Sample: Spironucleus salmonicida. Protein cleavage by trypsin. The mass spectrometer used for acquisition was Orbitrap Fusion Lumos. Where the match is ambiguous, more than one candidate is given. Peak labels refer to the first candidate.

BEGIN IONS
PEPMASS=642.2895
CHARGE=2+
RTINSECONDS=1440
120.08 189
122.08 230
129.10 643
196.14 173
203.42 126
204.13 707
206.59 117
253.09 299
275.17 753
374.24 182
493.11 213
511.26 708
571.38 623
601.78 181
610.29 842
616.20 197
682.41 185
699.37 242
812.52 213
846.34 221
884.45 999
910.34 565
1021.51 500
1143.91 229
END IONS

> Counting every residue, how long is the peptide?
Its length is 11 residues.

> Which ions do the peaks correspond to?
204.13 (y2 +GK), 275.17 (y3 +A), 374.24 (y4 +V), 884.45 (y8), 1021.51 (y9 +H), 511.26 (y9++), 616.20 (b5), 910.34 (b7 +FF), 129.10 (y1-H2O), 846.34 (b7-CH4SO), 610.29 (precursor-CH4SO++), 253.09 (internal HD), 120.08 (immonium F)

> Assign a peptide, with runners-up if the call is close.
DM(ox)HDTFFVAGK (near certain, 99%)

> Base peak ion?
The annotation at m/z 884.45 is y8, which stands for the last 8 residues (DTFFVAGK), charge 1+.

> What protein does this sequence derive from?
phenylalanine--tRNA ligase (SS50377_28740, A0A9P8RU46), residues 270 to 280; it is shared, with other genes numbering 1.

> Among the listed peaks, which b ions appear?
b5 and b7.